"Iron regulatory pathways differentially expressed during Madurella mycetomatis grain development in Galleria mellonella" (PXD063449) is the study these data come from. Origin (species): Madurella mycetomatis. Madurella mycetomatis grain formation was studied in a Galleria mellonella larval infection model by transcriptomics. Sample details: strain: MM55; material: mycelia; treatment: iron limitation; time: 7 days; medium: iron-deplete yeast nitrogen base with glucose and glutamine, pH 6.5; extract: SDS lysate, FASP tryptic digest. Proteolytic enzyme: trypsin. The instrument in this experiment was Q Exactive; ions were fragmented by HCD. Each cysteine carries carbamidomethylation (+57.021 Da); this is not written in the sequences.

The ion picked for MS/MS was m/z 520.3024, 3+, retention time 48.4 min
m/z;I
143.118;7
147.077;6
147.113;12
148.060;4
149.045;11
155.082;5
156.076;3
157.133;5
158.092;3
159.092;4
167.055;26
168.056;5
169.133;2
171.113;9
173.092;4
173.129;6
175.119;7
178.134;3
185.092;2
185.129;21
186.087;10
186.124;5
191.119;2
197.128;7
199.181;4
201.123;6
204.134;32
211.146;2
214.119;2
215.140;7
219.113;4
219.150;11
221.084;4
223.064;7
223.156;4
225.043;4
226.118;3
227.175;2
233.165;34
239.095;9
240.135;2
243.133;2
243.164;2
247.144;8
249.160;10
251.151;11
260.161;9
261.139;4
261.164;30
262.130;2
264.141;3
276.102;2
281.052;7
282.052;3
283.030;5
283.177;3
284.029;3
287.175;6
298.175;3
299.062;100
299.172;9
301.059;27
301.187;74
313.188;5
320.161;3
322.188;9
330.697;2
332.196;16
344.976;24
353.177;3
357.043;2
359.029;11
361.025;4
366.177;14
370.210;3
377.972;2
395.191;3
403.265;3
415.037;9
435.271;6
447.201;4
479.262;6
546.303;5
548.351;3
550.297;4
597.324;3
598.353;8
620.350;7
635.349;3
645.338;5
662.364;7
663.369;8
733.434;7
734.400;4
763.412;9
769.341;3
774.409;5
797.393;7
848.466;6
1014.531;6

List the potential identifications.
LGQIALHIDPSIPGK (high)

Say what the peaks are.
301.19 y3, 204.13 y2, 147.11 y1, 171.11 b2, 299.17 b3, 598.35 y6, 733.43 b7, 143.12 a2, 186.12 y2-H2O, 283.18 y3-H2O

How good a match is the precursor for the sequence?
From the calculated m/z, 520.3032, an error of -1.6 ppm follows.

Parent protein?
fumarate reductase (NADH) (MMYC01_206664, A0A175VVK1), residues 477 to 491.